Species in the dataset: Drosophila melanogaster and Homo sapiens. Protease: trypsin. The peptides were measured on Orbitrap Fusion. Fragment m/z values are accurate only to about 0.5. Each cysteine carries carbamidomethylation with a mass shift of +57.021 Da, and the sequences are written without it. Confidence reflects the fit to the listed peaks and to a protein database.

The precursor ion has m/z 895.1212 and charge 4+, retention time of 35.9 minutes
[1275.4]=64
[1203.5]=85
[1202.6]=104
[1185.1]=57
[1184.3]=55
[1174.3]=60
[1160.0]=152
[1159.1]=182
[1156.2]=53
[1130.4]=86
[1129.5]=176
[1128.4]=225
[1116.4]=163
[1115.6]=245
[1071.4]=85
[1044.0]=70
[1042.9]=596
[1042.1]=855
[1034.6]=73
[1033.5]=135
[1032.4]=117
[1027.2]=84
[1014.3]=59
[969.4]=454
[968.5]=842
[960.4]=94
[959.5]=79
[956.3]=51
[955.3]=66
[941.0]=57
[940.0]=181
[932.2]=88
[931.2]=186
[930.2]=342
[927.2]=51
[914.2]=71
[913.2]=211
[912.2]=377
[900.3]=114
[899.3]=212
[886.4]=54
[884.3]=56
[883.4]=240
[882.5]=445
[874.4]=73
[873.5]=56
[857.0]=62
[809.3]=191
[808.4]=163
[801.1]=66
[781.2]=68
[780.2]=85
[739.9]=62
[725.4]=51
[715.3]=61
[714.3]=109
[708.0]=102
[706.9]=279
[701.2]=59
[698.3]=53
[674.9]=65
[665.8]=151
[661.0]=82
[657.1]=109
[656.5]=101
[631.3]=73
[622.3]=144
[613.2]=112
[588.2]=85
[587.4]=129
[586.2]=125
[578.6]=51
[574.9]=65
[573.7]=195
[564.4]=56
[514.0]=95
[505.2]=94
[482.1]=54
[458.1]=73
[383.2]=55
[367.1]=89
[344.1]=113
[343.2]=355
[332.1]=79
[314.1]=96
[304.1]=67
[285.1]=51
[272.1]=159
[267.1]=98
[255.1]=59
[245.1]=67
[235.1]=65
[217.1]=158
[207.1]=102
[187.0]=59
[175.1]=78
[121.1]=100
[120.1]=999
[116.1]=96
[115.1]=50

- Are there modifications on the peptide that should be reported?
  Negative.

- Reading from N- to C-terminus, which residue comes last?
  R, that is, arginine.

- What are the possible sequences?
  EGMMDHGGDPFSSFFGDFGFHFGGDGQQQDAPR
Reliability: 0.99
Could also be: nothing close

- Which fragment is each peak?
  175.1 y1 +R
272.1 y2 +P
343.2 y3 +A
458.1 y4 +D
586.2 y5 +Q
714.3 y6 +Q
899.3 y8 +GQ
1014.3 y9 +D
1071.4 y10 +G
1128.4 y11 +G
1275.4 y12 +F
706.9 y13²⁺ +H
882.5 y16²⁺ +FGF
940.0 y17²⁺ +D
968.5 y18²⁺ +G
1042.1 y19²⁺ +F
1115.6 y20²⁺ +F
1159.1 y21²⁺ +S
1202.6 y22²⁺ +S
187.0 b2 +EG
701.2 b6
930.2 b9 +GGD
1027.2 b10 +P
514.0 b10²⁺
1174.3 b11 +F
631.3 b12²⁺ +S
674.9 b13²⁺ +S
255.1 y2-NH3
912.2 b9-H2O
120.1 imm. F
715.3 y6+i
900.3 y8+i
913.2 b9-H2O+i
931.2 b9+i
1129.5 y11+i

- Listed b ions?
  b2, b6, b9, b10, b11, b12 and b13.

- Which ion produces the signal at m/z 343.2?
  The ion at m/z 343.2 is y3, corresponding to the last 3 residues (APR), charge 1+.